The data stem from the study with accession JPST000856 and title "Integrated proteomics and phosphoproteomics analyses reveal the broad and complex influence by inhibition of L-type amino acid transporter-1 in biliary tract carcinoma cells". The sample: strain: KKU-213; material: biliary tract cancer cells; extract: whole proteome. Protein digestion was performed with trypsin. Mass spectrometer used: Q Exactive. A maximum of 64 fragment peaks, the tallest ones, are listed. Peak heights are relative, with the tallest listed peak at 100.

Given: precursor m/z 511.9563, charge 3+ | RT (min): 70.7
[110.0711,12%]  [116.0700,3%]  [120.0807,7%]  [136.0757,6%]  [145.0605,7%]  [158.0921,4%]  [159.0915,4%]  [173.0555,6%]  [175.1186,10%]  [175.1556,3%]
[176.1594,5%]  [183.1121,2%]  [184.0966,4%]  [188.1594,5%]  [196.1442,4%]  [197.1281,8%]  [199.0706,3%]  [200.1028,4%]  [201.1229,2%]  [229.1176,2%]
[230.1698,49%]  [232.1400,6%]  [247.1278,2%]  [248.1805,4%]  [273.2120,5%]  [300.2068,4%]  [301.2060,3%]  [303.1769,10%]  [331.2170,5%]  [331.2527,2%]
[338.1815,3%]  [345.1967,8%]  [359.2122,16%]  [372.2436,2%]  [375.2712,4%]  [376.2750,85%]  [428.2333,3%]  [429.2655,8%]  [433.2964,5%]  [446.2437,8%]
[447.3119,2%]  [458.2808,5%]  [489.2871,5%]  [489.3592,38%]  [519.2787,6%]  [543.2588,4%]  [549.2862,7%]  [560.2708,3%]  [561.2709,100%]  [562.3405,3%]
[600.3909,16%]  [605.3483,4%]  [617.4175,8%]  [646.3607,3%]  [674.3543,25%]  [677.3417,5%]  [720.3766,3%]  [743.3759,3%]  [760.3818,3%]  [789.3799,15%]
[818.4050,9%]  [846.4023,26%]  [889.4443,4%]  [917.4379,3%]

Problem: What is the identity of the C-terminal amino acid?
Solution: The residue is lysine (K).

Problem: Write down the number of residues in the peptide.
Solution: Peptide length = 10 residues.

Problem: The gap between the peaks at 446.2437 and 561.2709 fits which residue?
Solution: Between the peaks lies a gap of 115.0272, matching aspartate (D), for which the residue mass is 115.0269.

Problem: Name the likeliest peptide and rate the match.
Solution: [+229.1629]-ESDLN[+0.9840]GAQIK[+229.1629]
Estimated confidence: 0.99

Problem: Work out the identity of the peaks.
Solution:
internal-N[+0.9840]G-CO	145.0605
internal-N[+0.9840]G	173.0555
internal-AQ	200.1028
internal-DL-CO	201.1229
internal-DL	229.1176
whole tag	230.1698
a_1+	331.2170
b_1+	359.2122
y_1+	376.2750
b_2-H2O+	428.2333
b_2+	446.2437
y_2+	489.3592
b_3-H2O+	543.2588
b_3+	561.2709
y_3-NH3+	600.3909
y_3+	617.4175
a_4+	646.3607
b_4+	674.3543
b_5+	789.3799
a_6+	818.4050
b_6+	846.4023
a_7+	889.4443
b_7+	917.4379

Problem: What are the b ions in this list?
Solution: b1, b2, b3, b4, b5, b6 and b7.

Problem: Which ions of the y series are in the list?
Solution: y1, y2 and y3.

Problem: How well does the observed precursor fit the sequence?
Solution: The m/z should be 511.9557 in theory, so the error is +1.2 ppm.

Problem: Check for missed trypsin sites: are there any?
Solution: No, none.